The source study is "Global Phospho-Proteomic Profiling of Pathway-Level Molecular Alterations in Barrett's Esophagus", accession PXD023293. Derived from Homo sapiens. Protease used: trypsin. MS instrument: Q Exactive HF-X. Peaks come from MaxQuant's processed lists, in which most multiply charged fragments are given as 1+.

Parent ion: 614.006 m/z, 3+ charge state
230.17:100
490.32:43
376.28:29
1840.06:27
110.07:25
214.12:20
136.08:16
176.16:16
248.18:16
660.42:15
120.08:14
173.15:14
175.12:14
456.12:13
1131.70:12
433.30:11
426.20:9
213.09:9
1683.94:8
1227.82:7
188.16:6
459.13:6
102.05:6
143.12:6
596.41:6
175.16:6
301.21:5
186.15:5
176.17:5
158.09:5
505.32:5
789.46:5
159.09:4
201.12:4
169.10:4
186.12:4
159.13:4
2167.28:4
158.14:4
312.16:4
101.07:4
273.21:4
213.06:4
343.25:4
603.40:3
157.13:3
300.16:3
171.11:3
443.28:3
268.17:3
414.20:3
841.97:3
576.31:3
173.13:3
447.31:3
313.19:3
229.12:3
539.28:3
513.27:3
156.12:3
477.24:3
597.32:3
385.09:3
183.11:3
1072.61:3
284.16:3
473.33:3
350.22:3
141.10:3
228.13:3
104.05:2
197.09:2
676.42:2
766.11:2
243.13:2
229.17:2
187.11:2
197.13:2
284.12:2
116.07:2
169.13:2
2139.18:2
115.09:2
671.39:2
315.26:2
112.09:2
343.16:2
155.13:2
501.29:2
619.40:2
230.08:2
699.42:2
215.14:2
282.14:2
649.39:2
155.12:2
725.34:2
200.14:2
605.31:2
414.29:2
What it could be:
1. VNVEAPDVNLEGLGGK[+229.1629], 99%
Monoisotopic mass: 1838.9941 Da
Cleavages seen: 10 of 15
Protein match: Neuroblast differentiation-associated protein AHNAK (AHNAK, Q09666)
Residues: 664-679
Organism: Homo sapiens
Neutral mass: 1838.996 Da
Stretches of unproven order: V1-N2, E4-A5, P6-D7, V8-L10
Fragment annotation:
- 376.28: y1
- 433.30: y2
- 490.32: y3
- 603.40: y4
- 660.42: y5
- 789.46: y6
- 214.12: b2
- 313.19: b3
- 513.27: b5
- 725.34: b7
- 197.09: b2-NH3
- 186.12: a2
- 228.13: int(GLG)
- 282.14: int(VEA-H2O)
- 284.12: int(APD)
- 300.16: int(VEA)
- 312.16: int(PDV)
- 343.16: int(NVE)
- 414.20: int(NVEA)
- 426.20: int(PDVN)
- 539.28: int(PDVNL)
- 102.05: imm(E)
- 230.17: cleaved tag